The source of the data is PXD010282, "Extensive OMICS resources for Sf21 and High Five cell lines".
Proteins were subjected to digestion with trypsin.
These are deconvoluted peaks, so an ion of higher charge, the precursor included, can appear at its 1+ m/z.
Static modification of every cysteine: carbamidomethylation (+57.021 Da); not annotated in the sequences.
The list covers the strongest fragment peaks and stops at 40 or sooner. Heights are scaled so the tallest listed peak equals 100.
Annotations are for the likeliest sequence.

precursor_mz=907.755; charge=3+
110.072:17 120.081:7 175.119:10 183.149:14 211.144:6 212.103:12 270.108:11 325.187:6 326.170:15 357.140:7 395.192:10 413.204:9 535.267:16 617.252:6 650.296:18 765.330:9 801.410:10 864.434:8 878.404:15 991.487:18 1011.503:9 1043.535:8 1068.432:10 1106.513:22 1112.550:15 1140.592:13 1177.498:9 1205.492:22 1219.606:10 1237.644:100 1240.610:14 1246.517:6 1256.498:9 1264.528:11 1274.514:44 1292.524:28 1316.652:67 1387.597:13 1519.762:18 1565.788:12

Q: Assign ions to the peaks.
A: imm(H) at 110.072, y1 at 175.119, internal IP-CO at 183.149, internal IP at 211.144, b3-H2O at 270.108, internal PID at 326.170, b4-H2O at 357.140, y4 at 535.267, b7 at 617.252, y5 at 650.296, y7 at 878.404, y8 at 991.487, b11 at 1068.432, y9 at 1106.513, a12 at 1177.498, b12 at 1205.492, y10 at 1219.606, a13 at 1264.528, b13-H2O at 1274.514, b13 at 1292.524, y11 at 1316.652, b14-H2O at 1387.597

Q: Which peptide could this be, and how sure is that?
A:
  (ac)-GSTSGNAHQGEHSIPIDILDDLCSR | near certain, 99%